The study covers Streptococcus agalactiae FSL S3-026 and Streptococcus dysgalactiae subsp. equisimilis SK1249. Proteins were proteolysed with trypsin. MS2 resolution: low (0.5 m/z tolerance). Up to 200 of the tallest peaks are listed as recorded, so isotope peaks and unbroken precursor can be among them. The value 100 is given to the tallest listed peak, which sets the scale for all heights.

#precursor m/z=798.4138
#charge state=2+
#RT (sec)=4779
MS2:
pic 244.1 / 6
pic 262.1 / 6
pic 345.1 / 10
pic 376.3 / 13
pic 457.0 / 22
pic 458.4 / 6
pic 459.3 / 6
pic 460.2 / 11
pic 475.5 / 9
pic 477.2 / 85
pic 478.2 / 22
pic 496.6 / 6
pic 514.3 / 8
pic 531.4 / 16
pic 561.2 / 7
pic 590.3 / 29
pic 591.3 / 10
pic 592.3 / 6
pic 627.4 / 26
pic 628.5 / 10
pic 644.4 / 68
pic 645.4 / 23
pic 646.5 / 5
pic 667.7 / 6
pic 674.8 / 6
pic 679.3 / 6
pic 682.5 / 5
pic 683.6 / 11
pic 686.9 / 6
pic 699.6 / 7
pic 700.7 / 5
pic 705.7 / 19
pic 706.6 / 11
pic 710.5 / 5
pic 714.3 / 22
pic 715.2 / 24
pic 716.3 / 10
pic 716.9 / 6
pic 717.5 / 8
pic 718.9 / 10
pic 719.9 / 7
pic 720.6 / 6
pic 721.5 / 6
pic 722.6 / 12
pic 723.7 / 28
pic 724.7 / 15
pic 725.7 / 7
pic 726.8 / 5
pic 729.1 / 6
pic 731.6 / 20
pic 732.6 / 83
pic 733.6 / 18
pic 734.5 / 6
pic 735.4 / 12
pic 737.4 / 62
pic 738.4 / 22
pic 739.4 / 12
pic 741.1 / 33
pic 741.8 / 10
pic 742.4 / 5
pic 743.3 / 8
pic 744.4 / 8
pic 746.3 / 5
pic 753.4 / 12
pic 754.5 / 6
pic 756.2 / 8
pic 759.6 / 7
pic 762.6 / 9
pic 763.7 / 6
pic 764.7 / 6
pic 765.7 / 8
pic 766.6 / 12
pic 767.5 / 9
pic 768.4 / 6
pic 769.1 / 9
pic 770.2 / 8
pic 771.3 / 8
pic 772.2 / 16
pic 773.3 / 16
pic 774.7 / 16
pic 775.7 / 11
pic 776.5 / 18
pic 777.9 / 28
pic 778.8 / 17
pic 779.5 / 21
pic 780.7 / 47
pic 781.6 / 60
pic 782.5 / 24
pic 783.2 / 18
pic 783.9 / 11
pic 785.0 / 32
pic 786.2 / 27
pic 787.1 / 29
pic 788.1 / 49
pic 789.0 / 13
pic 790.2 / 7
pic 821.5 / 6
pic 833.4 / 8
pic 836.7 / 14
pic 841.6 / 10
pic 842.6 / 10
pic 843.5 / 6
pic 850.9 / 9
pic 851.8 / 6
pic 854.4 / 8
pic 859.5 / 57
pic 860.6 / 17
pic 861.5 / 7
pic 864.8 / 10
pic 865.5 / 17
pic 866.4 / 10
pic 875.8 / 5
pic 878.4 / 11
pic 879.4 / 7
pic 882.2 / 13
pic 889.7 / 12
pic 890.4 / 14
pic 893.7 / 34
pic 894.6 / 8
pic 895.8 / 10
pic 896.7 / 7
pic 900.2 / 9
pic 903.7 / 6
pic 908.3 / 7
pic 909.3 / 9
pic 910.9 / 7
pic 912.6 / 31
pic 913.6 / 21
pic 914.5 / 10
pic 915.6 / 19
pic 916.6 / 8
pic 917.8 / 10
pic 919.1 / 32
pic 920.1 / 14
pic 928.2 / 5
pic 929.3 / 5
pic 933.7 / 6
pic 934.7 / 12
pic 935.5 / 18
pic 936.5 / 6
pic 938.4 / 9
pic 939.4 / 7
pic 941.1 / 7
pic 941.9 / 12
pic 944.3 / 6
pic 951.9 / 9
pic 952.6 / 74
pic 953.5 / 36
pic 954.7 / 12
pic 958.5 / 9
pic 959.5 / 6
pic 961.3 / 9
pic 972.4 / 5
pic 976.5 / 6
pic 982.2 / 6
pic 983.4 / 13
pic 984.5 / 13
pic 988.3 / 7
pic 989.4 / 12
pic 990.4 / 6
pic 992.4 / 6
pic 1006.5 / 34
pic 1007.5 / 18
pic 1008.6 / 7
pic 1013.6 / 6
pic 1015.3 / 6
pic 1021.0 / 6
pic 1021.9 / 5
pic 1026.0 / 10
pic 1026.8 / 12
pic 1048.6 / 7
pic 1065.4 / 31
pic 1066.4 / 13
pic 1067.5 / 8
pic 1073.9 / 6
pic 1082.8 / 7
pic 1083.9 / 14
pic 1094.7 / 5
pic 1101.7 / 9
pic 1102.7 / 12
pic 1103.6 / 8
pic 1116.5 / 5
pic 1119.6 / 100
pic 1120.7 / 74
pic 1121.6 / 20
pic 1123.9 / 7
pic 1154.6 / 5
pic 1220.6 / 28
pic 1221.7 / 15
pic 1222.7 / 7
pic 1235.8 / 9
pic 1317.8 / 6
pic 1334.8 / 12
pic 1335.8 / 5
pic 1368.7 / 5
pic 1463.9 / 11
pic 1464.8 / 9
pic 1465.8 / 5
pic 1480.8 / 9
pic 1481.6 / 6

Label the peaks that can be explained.
262.1 = y2, 376.3 = y3, 477.2 = y4, 590.3 = y5, 737.4 = y6, 865.5 = y7, 952.6 = y8, 1065.4 = y9, 1235.8 = y11, 531.4 = b5, 644.4 = b6, 859.5 = b8, 1006.5 = b9, 1119.6 = b10, 1220.6 = b11, 1334.8 = b12, 244.1 = y2-H2O, 460.2 = y4-NH3, 514.3 = b5-NH3, 627.4 = b6-NH3, 478.2 = y4 13C, 591.3 = y5 13C, 628.5 = b6-NH3 13C, 645.4 = b6 13C, 738.4 = y6 13C, 860.6 = b8 13C, 866.4 = y7 13C, 953.5 = y8 13C, 1007.5 = b9 13C, 1066.4 = y9 13C, 1120.7 = b10 13C, 1221.7 = b11 13C, 1335.8 = b12 13C

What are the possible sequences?
FVNGLLSQFITNEN
Assignment confidence: 0.90

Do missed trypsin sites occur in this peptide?
No site was missed.

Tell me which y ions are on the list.
y2, y3, y4, y5, y6, y7, y8, y9 and y11.

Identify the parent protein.
Transcription antitermination protein NusB (nusB, P65580, Streptococcus agalactiae), residues 131 to 144.